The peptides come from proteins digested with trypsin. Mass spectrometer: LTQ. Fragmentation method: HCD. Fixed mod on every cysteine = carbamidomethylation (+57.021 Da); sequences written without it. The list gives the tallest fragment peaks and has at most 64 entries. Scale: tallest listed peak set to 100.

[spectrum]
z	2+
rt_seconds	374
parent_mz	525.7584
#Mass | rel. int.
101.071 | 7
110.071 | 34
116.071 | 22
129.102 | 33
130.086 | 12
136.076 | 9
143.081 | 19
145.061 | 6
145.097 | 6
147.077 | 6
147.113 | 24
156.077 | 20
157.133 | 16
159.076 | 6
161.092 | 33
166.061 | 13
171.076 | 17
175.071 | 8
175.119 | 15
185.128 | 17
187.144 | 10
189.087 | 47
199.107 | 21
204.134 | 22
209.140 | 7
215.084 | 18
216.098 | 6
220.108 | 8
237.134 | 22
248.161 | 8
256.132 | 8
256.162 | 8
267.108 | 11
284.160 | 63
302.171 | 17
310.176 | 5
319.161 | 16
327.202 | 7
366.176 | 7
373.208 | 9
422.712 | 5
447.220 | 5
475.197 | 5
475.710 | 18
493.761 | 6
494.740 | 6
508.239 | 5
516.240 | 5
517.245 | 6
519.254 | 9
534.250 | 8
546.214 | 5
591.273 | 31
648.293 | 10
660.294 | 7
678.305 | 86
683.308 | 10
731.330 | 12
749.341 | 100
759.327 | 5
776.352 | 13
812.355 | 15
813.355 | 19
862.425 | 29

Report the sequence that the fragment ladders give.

The 2+ precursor ion, m/z 525.7584, has neutral mass 1049.502 Da.

y ladder, starting at 19.018 for water plus a proton, read from the C-terminus:
y1 147.113: +128.095 = K
y2 204.134: +57.021 = G
y3 319.161: +115.027 = D
y4 447.220: +128.059 = Q
y5 534.250: +87.030 = S
y6 591.273: +57.023 = G
y7 678.305: +87.032 = S
y8 749.341: +71.036 = A
y9 862.425: +113.084 = L/I
Delta mass, final y ion to intact peptide (MH+): 188.08 = perhaps S + T (order unknown)

b ions in order from the N-terminus, measured from a proton (1.007):
b2 189.087: +188.080 = perhaps G + M, or S + T (order unknown)
b3 302.171: +113.084 = L/I
b4 373.208: +71.037 = A

Combined: <gap 188.080>LASGSQDGK. These steps give only the mass of each gap. L stands for leucine or isoleucine, which have the same mass.

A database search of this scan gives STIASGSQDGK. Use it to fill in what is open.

188.080 Da is ST, whose residues add up to 188.080.
The peptide's calculated mass is 1049.499 Da.

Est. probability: 99%
Assigned peaks: {"101.071": "Q immonium", "129.102": "y1-H2O", "130.086": "y1-NH3", "145.061": "int SG", "147.113": "y1", "157.133": "int IA-CO", "159.076": "int AS", "161.092": "a2", "171.076": "b2-H2O", "185.128": "int IA", "189.087": "b2", "204.134": "y2", "216.098": "int SQ", "284.160": "b3-H2O", "302.171": "b3", "319.161": "y3", "373.208": "b4", "422.712": "y9-H2O^2", "447.220": "y4", "516.240": "y5-H2O", "517.245": "parent-NH3^2", "534.250": "y5", "591.273": "y6", "660.294": "y7-H2O", "678.305": "y7", "731.330": "y8-H2O", "749.341": "y8", "862.425": "y9"}